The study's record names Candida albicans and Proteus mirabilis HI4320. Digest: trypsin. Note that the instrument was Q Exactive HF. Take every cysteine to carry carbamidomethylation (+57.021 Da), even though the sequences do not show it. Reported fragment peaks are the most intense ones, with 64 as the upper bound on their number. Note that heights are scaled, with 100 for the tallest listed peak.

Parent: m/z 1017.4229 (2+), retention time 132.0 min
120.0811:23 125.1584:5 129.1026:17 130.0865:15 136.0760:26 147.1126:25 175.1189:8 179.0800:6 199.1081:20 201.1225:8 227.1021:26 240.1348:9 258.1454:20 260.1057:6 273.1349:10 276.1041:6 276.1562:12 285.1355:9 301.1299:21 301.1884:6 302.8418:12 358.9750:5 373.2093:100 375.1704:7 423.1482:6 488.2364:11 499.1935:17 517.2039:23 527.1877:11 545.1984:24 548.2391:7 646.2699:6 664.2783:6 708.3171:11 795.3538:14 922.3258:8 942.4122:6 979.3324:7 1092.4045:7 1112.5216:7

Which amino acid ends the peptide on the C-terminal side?
Lysine, K.

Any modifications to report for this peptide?
No, none to report.

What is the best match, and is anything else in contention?
EDYHFDDGLFSGYDPEK (prob. 99%)

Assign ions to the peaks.
373.2093	y3
136.0760	imm. Y
227.1021	int PE
147.1126	y1
545.1984	b4
517.2039	a4
120.0811	imm. F
301.1299	int YH
258.1454	y2-H2O
199.1081	int PE-CO
129.1026	y1-H2O
130.0865	y1-NH3
795.3538	y7
276.1562	y2
488.2364	y4
527.1877	b4-H2O
708.3171	y6
273.1349	int YH-CO
285.1355	int HF
922.3258	b7
1112.5216	y10
979.3324	b8
942.4122	y8
423.1482	int SGYD

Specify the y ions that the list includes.
y1, y2, y3, y4, y6, y7, y8 and y10.

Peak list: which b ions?
b4, b7 and b8.

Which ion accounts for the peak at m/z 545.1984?
The ion b4 accounts for m/z 545.1984: the first 4 residues (EDYH), charge 1+.